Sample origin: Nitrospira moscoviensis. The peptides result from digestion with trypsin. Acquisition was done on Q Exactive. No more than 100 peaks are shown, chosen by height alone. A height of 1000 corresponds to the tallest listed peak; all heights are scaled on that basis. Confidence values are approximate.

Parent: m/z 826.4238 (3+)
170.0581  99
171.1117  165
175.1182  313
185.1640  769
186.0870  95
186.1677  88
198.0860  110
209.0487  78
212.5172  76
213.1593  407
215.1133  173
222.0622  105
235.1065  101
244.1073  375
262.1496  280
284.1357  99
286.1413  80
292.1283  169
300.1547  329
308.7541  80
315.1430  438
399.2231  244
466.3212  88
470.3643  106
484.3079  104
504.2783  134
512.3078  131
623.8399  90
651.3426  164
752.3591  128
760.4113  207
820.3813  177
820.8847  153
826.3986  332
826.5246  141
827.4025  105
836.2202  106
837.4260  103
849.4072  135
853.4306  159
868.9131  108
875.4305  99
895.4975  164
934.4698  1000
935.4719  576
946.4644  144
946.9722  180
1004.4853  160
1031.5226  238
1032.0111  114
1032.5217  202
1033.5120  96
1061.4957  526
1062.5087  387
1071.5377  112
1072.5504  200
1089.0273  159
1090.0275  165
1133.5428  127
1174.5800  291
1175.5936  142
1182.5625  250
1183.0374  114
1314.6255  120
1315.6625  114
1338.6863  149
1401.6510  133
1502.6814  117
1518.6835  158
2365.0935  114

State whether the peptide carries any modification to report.
Nope.

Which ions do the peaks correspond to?
y1 175.1182
y2 262.1496
y4 504.2783
y5 651.3426
y6 837.4260
y7 934.4698
y8 1071.5377
y10 1314.6255
y11 1401.6510
y12 1502.6814
y13²⁺ 820.3813
b2 213.1593
b4 399.2231
b5 512.3078
y9-NH3 1182.5625
y17-NH3²⁺ 1031.5226
y18-NH3²⁺ 1089.0273
a2 185.1640
a5 484.3079
IAD internal 300.1547
a2 13C 186.1677
y13²⁺ 13C 820.8847
y7 13C 935.4719

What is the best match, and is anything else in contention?
* VIADLVLNHTSDQHPWFLESR, confident

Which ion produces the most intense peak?
Ion: y7. m/z: 934.4698. Corresponds to the last 7 residues (PWFLESR), charge 1+.

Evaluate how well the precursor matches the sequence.
With a calculated m/z of 826.4239, the error comes to -0.1 ppm.

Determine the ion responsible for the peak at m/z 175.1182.
The peak at m/z 175.1182 belongs to y1, i.e. the last residue (R), charge 1+.